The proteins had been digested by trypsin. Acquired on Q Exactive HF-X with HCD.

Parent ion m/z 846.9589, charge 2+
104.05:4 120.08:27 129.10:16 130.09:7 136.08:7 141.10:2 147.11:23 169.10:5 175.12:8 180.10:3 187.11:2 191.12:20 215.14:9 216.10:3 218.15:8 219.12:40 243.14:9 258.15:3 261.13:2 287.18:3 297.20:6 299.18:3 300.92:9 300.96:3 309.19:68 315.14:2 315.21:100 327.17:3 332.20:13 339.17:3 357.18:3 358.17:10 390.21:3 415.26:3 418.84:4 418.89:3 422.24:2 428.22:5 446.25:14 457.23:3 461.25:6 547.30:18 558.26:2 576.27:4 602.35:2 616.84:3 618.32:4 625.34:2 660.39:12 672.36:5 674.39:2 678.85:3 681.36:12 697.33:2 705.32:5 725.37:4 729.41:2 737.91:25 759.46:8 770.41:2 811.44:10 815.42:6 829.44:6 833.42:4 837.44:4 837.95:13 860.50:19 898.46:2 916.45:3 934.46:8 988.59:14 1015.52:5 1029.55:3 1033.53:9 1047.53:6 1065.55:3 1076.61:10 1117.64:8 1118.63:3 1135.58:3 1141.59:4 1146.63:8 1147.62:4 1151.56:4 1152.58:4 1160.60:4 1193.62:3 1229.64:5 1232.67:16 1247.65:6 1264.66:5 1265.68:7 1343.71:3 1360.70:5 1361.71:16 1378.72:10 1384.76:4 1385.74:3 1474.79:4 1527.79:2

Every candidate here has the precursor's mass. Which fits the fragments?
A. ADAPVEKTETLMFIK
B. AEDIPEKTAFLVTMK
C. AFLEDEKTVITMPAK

Option C: AFLEDEKTVITMPAK. The matched b and y ions number 2 for A, 2 for B and 27 for C.

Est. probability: 0.99
Peak annotations:
104.05 → Imm-M
120.08 → Imm-F
129.10 → y1-H2O
130.09 → y1-NH3
141.10 → internal-PA-CO
147.11 → y1
169.10 → internal-PA
191.12 → a2
215.14 → internal-IT
218.15 → y2
219.12 → b2
243.14 → internal-LE
258.15 → internal-EK
297.20 → y3-H2O
315.21 → y3
332.20 → b3
358.17 → internal-LED
390.21 → internal-FLE
415.26 → internal-TVIT
422.24 → y8-NH3 2+
446.25 → y4
461.25 → b4
547.30 → y5
558.26 → b5-H2O
576.27 → b5
616.84 → y11 2+
660.39 → y6
672.36 → y12-H2O 2+
681.36 → y12 2+
705.32 → b6
737.91 → y13 2+
759.46 → y7
811.44 → y14 2+
833.42 → b7
837.95 → p-H2O 2+
860.50 → y8
916.45 → b8-H2O
934.46 → b8
988.59 → y9
1015.52 → b9-H2O
1033.53 → b9
1117.64 → y10
1118.63 → a10
1146.63 → b10
1229.64 → b11-H2O
1232.67 → y11
1247.65 → b11
1343.71 → y12-H2O
1360.70 → b12-H2O
1361.71 → y12
1378.72 → b12
1474.79 → y13